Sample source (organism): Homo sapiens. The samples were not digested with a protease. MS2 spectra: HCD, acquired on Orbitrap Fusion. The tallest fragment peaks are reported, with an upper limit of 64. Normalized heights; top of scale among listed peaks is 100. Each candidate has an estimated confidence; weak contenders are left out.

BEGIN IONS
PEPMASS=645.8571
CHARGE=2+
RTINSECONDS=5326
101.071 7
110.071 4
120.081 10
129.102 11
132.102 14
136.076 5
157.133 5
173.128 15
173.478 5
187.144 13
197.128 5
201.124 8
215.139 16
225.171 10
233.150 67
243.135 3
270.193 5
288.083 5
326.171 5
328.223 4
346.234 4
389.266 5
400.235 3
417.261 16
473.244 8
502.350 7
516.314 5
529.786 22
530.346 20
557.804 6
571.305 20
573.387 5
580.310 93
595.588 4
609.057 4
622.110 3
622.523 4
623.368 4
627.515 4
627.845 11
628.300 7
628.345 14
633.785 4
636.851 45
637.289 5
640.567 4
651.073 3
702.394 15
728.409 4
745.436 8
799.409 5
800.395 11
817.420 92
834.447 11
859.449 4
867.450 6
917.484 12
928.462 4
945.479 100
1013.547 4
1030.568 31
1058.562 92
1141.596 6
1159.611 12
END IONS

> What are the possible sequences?
RLFLDGDQLTL
Conf.: 0.99

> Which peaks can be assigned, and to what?
* 101.071 = Imm-Q
* 120.081 = Imm-F
* 132.102 = y1
* 215.139 = y2-H2O
* 233.150 = y2
* 270.193 = b2
* 288.083 = internal DGD
* 328.223 = y3-H2O
* 346.234 = y3
* 389.266 = a3
* 400.235 = b3-NH3
* 417.261 = b3
* 473.244 = b8++
* 502.350 = a4
* 529.786 = b9++
* 530.346 = b4
* 571.305 = y5-H2O
* 580.310 = b10++
* 628.345 = b5-NH3
* 636.851 = p-H2O++
* 702.394 = b6
* 799.409 = b7-H2O
* 800.395 = b7-NH3
* 817.420 = b7
* 917.484 = a8
* 945.479 = b8
* 1030.568 = a9
* 1058.562 = b9
* 1141.596 = b10-H2O
* 1159.611 = b10